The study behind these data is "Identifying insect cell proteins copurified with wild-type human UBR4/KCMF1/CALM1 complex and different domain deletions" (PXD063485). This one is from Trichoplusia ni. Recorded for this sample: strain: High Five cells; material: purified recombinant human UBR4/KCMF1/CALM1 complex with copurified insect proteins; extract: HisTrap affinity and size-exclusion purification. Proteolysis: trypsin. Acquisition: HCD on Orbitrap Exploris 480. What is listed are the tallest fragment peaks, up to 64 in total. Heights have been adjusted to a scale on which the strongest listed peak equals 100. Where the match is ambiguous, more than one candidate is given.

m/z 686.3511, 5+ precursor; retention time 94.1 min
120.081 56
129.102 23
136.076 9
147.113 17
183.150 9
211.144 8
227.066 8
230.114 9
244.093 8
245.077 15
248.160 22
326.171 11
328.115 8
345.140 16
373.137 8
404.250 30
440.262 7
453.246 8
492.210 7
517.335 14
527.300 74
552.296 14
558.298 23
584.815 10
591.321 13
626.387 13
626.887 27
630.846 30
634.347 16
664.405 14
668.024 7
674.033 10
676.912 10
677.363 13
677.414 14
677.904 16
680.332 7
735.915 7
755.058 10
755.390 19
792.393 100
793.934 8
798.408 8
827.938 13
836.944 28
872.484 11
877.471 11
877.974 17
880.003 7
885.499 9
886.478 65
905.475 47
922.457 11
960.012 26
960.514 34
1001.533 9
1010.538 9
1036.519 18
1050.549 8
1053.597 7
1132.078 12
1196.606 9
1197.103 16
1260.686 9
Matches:
1. WAREHLEKPIPIDSVFTQDEMIDC(+57.02)IGVTK (0.90)
Molecular formula: C152H239N39O47S2; Mass error: +7.0 ppm; Bond coverage: 18 of 28; Order taken from the database: W1-H5, L6-E7, P9-I10, P11-I12, D13-S14, Q18-D19, G26-V27
Labelled peaks:
147.113 y1
248.160 y2
404.250 y4
517.335 y5
677.363 y6
792.393 y7
905.475 y8
453.246 y8(2+)
1036.519 y9
680.332 b5
922.457 b7
1050.549 b8
1260.686 b10
630.846 b10(2+)
735.915 b12(2+)
836.944 b14(2+)
558.298 b14(3+)
886.478 b15(2+)
591.321 b15(3+)
960.012 b16(2+)
1010.538 b17(2+)
674.033 b17(3+)
1132.078 b19(2+)
755.058 b19(3+)
1196.606 b20(2+)
129.102 y1-H2O
827.938 b14-H2O(2+)
877.471 b15-H2O(2+)
877.974 b15-NH3(2+)
1001.533 b17-H2O(2+)
183.150 int PI-CO
211.144 int PI
227.066 int DE-H2O
230.114 int TQ
244.093 int QD
245.077 int DE
326.171 int PID
345.140 int TQD
373.137 int QDE
492.210 int FTQD
120.081 Imm-F
755.390 b19(3+) isotope
960.514 b16(2+) isotope
1197.103 b20(2+) isotope